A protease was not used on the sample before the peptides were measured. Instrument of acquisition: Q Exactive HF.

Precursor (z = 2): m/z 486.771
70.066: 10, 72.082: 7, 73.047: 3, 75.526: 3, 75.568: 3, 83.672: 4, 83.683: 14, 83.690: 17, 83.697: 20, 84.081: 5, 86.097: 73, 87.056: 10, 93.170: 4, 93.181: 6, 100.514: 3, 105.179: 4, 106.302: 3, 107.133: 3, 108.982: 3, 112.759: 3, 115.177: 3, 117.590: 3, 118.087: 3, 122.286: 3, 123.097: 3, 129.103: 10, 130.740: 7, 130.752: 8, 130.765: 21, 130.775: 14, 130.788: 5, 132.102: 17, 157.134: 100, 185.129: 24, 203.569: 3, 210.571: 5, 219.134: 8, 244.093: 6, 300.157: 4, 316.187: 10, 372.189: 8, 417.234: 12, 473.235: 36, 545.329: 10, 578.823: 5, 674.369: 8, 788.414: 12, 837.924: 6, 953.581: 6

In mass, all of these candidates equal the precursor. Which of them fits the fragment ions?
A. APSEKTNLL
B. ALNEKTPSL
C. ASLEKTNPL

Answer: B, ALNEKTPSL. Match counts for b and y ions: 1 for A, 8 for B and 1 for C.

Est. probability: 0.99
Identified fragments: 70.066 is P immonium, 84.081 is K-NH3 immonium, 86.097 is L/I immonium, 87.056 is N immonium, 132.102 is y(1), 157.134 is a(2), 185.129 is b(2), 219.134 is y(2), 244.093 is internal NE, 316.187 is y(3), 372.189 is internal NEK, 417.234 is y(4), 473.235 is internal NEKT, 545.329 is y(5), 674.369 is y(6), 788.414 is y(7)